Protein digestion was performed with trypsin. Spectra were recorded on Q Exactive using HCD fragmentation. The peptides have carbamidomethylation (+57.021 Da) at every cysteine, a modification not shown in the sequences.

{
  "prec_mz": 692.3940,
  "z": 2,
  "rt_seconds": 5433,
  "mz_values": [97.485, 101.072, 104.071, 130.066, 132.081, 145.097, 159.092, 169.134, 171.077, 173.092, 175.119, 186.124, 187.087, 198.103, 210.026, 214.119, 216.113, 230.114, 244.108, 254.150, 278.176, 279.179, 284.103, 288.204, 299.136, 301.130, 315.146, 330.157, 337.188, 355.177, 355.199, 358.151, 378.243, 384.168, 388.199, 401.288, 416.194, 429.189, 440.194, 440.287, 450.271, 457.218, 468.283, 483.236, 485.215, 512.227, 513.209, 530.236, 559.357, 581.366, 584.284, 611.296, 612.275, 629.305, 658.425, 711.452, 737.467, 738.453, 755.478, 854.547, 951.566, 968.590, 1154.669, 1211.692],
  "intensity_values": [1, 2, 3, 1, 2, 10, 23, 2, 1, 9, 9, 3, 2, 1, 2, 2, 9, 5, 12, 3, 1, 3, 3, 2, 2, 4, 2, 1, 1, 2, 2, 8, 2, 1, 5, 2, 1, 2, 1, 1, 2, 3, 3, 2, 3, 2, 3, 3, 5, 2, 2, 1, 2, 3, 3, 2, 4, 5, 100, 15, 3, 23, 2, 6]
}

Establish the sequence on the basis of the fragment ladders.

With a charge of 2+, the precursor at m/z 692.3940 amounts to 1382.773 Da as a neutral molecule.

y series from the C-terminal end, starting value H2O + H+ (19.018):
y1 175.119: +156.101 = R
y2 288.204: +113.085 = L/I
y3 401.288: +113.084 = L/I
y5 559.357: +158.069 = maybe A + S, or G + T; order not shown
y6 658.425: +99.068 = V
y7 755.478: +97.053 = P
y8 854.547: +99.069 = V
y9 968.590: +114.043 = N
y10 1154.669: +186.079 = W
y11 1211.692: +57.023 = G
Last y -> MH+ (whole peptide): 172.09 = maybe A + T; order not shown

The b ions, taken from the N-terminus, build up from a proton (1.007):
b2 173.092: +172.085 = maybe A + T; order not shown
b3 230.114: +57.022 = G
b4 416.194: +186.080 = W
b5 530.236: +114.042 = N
b6 629.305: +99.069 = V

Putting the steps together: <172.085>GWNVPV<158.069>LLR. This is not a full sequence. Any L could be I.

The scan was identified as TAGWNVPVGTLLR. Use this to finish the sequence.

172.085 Da is TA, whose residues add up to 172.085.
158.069 Da is GT, whose residues add up to 158.069.
Total: 1382.767 Da calculated, 1382.773 Da from the precursor.

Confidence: 99%
Matched peaks: 145.10 = a2 | 159.09 = immonium W | 173.09 = b2 | 175.12 = y1 | 186.12 = internal-NV-CO | 214.12 = internal-NV | 216.11 = internal-GW-CO | 230.11 = b3 | 244.11 = internal-GW | 254.15 = internal-PVG | 288.20 = y2 | 301.13 = internal-WN | 315.15 = internal-AGW | 355.20 = internal-PVGT | 358.15 = internal-GWN | 378.24 = y7 2+ | 388.20 = a4 | 401.29 = y3 | 416.19 = b4 | 429.19 = internal-AGWN | 457.22 = internal-GWNV | 468.28 = internal-PVGTL | 512.23 = b5-H2O | 513.21 = b5-NH3 | 530.24 = b5 | 559.36 = y5 | 581.37 = internal-PVGTLL | 611.30 = b6-H2O | 612.28 = b6-NH3 | 629.31 = b6 | 658.43 = y6 | 737.47 = y7-H2O | 738.45 = y7-NH3 | 755.48 = y7 | 854.55 = y8 | 951.57 = y9-NH3 | 968.59 = y9 | 1154.67 = y10 | 1211.69 = y11